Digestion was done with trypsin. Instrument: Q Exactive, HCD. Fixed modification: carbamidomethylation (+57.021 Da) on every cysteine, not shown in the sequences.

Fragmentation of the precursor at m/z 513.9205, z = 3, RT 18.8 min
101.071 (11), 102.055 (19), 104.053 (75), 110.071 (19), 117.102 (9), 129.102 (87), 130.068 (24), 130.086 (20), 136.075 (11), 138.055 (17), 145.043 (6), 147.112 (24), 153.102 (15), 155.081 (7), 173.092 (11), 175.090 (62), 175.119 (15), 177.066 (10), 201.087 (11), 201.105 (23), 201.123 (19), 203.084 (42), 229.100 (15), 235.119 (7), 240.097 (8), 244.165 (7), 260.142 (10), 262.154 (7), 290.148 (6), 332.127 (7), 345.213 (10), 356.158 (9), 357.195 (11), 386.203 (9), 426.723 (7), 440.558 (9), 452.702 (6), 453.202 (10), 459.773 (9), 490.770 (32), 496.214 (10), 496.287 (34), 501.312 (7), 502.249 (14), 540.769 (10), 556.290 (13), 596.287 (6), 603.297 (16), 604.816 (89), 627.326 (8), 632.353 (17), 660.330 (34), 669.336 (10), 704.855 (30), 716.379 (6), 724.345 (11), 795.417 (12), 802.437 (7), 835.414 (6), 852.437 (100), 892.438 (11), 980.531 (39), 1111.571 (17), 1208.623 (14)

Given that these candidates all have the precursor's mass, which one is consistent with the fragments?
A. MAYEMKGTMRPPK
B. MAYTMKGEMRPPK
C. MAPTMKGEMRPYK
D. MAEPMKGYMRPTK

Which one? D, MAEPMKGYMRPTK.

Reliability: very strong, 99%
Ions assigned:
mz,ion
102.055,immonium E
104.053,immonium M
129.102,y1-H2O
130.086,y1-NH3
136.075,immonium Y
147.112,y1
173.092,int AE-CO
175.090,a2
201.087,int AE
201.105,int PM-CO
203.084,b2
229.100,int PM
260.142,int MK
332.127,b3
345.213,y3
357.195,int PMK
426.723,y7 2+
490.770,y8 2+
501.312,y4
556.290,y9 2+
604.816,y10 2+
632.353,y5
660.330,y11-H2O 2+
669.336,y11 2+
704.855,y12 2+
795.417,y6
835.414,y7-NH3
852.437,y7
980.531,y8
1111.571,y9
1208.623,y10